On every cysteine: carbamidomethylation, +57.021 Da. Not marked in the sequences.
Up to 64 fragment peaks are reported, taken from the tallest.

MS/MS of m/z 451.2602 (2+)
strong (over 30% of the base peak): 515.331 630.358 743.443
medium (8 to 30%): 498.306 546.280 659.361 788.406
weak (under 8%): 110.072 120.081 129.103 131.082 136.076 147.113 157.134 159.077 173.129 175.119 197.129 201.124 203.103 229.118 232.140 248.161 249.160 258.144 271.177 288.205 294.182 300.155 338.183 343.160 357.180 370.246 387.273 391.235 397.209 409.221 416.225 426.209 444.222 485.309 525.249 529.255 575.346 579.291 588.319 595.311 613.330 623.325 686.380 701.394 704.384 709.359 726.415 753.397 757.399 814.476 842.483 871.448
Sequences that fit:
* SALDQVLR: 99%
Mods: none
Formula: C38H68N12O13
Monoisotopic mass: 900.5029 Da
Backbone bonds with an ion: 7 of 7
Protein match: Putative RNA-binding protein (BN1205_047620, B9QG18)
Taxon: Toxoplasma gondii
Neutral mass: 900.506 Da
Interpreted peaks: {"131.08": "a2", "159.08": "b2", "175.12": "y1", "201.12": "internal LD-CO", "229.12": "internal LD", "271.18": "y2-NH3", "288.21": "y2", "300.16": "internal ALD", "343.16": "internal DQV", "357.18": "internal LDQ", "370.25": "y3-NH3", "387.27": "y3", "498.31": "y4-NH3", "515.33": "y4", "613.33": "y5-NH3", "630.36": "y5", "726.42": "y6-NH3", "743.44": "y6", "814.48": "y7"}
Likely also present: LALDM[+15.9949]EIHAYR [z=3] - y2 338.18, y3 409.22, y4 546.28, y5 659.36, y6 788.41

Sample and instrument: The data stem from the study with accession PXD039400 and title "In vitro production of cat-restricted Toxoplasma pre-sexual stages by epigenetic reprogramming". Species listed for the study: Homo sapiens and Toxoplasma gondii RH. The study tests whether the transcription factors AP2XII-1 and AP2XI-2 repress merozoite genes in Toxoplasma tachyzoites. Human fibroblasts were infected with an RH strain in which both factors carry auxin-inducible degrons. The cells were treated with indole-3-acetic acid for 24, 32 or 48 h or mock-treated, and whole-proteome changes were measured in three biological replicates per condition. Sample conditions: strain: RH AP2XII-1 mAID / AP2XI-2 mAID; material: infected human foreskin fibroblast cells; genotype: AP2XII-1 and AP2XI-2 conditional double knockdown (auxin-inducible degron); treatment: indole-3-acetic acid (AP2 depletion); time: 48 h; medium: DMEM with 10% fetal bovine serum. Proteins were proteolysed with trypsin. These spectra were measured on Q Exactive HF.